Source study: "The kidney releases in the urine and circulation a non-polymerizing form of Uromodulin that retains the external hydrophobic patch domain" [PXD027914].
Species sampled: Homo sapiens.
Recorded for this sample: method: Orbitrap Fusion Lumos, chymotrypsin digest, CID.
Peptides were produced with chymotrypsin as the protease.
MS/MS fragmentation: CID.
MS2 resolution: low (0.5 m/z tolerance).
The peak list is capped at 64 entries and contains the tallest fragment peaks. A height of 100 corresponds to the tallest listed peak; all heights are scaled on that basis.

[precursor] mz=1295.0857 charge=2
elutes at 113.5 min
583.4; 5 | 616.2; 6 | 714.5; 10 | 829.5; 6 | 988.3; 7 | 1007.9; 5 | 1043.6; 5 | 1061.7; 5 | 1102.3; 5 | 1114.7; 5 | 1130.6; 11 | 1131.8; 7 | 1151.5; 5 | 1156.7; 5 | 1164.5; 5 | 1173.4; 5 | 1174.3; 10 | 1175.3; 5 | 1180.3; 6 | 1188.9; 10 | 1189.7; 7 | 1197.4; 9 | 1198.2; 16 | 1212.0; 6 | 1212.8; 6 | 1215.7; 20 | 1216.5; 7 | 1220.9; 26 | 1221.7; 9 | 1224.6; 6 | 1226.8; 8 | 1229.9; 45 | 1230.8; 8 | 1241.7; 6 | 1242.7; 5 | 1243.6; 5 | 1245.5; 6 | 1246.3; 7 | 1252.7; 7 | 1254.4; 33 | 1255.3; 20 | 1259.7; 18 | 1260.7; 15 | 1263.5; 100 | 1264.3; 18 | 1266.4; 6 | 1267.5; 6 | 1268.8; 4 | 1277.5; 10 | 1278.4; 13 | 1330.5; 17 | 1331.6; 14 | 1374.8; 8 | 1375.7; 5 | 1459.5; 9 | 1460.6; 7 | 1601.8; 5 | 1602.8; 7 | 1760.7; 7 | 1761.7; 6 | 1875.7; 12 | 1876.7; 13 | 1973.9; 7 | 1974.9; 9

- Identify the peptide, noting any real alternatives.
  HTM[+15.9949]DDNEENLDESTIDNLNKIL, 99%

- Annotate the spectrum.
  b_21++ (1229.9) | b_10 (1215.7) | y_11 (1259.7) | b_11 (1330.5) | y_11 M+1 (1260.7) | b_11 M+1 (1331.6) | b_16 M+1 (1876.7) | b_16 (1875.7) | y_10 (1130.6) | y_6 (714.5) | y_17 M+1 (1974.9) | b_12 (1459.5) | b_10-H2O (1197.4) | y_21++ (1226.8) | y_12 (1374.8) | y_17 (1973.9) | y_10 M+1 (1131.8) | b_8 (988.3) | b_12 M+1 (1460.6) | b_10 M+1 (1216.5) | b_15 (1760.7) | y_11-H2O (1241.7) | b_5 (616.2) | y_7 (829.5) | b_15 M+1 (1761.7) | y_14 (1601.8) | y_12 M+1 (1375.7) | b_9 (1102.3) | y_5-NH3 (583.4) | y_9 (1043.6)

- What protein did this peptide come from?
  Glutaminyl-peptide cyclotransferase (QPCT, Q16769), residues 330 to 351.